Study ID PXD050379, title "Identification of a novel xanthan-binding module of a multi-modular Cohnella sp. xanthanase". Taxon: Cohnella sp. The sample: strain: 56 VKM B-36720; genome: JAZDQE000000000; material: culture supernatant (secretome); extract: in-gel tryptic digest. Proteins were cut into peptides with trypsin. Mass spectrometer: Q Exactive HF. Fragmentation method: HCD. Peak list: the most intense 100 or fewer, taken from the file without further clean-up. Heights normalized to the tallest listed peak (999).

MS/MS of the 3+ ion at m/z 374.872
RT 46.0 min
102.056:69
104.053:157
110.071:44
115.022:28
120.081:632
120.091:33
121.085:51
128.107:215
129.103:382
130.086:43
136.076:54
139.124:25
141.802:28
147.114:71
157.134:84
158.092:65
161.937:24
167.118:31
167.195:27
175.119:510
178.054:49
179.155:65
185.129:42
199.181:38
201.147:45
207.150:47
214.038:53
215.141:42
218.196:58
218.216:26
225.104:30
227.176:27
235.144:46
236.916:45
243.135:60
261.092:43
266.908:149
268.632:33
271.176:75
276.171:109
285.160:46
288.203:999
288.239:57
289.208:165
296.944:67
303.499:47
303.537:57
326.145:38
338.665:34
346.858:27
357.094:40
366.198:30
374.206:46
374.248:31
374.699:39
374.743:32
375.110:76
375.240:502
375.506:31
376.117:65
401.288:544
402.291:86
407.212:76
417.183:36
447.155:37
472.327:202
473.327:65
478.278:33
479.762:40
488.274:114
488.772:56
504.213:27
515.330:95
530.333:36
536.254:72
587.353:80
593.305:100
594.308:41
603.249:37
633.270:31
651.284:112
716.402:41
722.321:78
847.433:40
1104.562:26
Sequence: FKMEDAILR
Conf.: very high, 99%
Theoretical neutral mass: 1121.5903 Da | Intensity explained: 60% | Cleavages seen: 8 of 8 | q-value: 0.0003
Assigned peaks: 288.203 (y2), 120.081 (immonium F), 401.288 (y3), 175.119 (y1), 472.327 (y4), 289.208 (y2 13C), 104.053 (immonium M), 488.274 (y8^2+), 651.284 (b5), 276.171 (b2), 402.291 (y3 13C), 157.134 (AI-28 internal), 587.353 (y5), 722.321 (b6), 407.212 (b3), 271.176 (y2-17), 536.254 (b4), 102.056 (immonium E), 158.092 (y1-17), 376.117 (MED internal), 473.327 (y4 13C), 488.772 (y8^2+ 13C), 121.085 (immonium F 13C), 201.147 (y3^2+), 261.092 (ME internal), 185.129 (AI internal), 716.402 (y6), 479.762 (y8-17^2+), 847.433 (y7), 199.181 (IL-28 internal), 326.145 (b5^2+), 447.155 (MEDA internal), 268.632 (b4^2+), 633.270 (b5-18), 504.213 (KMED internal), 227.176 (IL internal)